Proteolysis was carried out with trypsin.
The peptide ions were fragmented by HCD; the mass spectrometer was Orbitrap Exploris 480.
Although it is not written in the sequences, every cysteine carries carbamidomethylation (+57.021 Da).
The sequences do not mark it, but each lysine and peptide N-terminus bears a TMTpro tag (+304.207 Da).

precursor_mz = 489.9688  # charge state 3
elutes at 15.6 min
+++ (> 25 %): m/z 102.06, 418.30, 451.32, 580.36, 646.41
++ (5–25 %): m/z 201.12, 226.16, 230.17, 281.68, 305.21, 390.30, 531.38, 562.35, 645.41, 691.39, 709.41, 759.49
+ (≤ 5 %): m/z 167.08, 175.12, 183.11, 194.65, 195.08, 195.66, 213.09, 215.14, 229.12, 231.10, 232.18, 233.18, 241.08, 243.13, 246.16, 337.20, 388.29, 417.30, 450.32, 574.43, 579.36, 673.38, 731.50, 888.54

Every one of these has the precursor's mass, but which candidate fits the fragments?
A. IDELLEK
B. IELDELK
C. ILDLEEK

ILDLEEK, option C. Count the b and y ions that match: 5 for A, 3 for B and 9 for C.

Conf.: 0.99
Fragment ions: 646.41 = b3; 451.32 = y1; 102.06 = immonium E; 418.30 = b1; 580.36 = y2; 759.49 = b4; 531.38 = b2; 305.21 = cleaved tag; 390.30 = a1; 709.41 = y3; 562.35 = y2-H2O; 281.68 = y2-H2O++; 201.12 = internal-LD-CO; 691.39 = y3-H2O; 226.16 = y1++; 229.12 = internal-LD; 731.50 = a4; 215.14 = internal-LE-CO; 243.13 = internal-LE; 888.54 = b5